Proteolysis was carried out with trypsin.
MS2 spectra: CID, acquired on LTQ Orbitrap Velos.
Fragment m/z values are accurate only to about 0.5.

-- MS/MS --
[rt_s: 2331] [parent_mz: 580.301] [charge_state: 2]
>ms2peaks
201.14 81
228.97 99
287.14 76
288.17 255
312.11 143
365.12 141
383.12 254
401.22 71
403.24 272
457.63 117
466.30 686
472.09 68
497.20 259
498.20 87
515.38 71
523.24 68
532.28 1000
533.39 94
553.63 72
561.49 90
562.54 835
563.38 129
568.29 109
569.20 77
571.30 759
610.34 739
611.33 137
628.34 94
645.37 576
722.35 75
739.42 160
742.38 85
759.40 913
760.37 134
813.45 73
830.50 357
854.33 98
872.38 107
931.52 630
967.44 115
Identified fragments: 201.14 -> a2+, 288.17 -> y2+, 312.11 -> b3-H2O+, 383.12 -> b4-H2O+, 401.22 -> b4+, 403.24 -> y3+, 466.30 -> y8++, 497.20 -> b5-H2O+, 532.28 -> y4+, 533.39 -> y4+ iso1, 571.30 -> prec-H2O++, 610.34 -> b6-H2O+, 628.34 -> b6+, 645.37 -> y5+, 739.42 -> b7-H2O+, 742.38 -> y6-NH3+, 759.40 -> y6+, 760.37 -> y6+ iso1, 813.45 -> y7-NH3+, 830.50 -> y7+, 854.33 -> b8-H2O+, 872.38 -> b8+, 931.52 -> y8+, 967.44 -> b9-H2O+
Putative peptide: EVTANIEDLR [99%]
Mods: none
Formula: C48H82N14O19
Share of listed intensity explained: 78%
Cleavages seen: 7 of 9
Order not shown by the fragments: E1-V2, L9-R10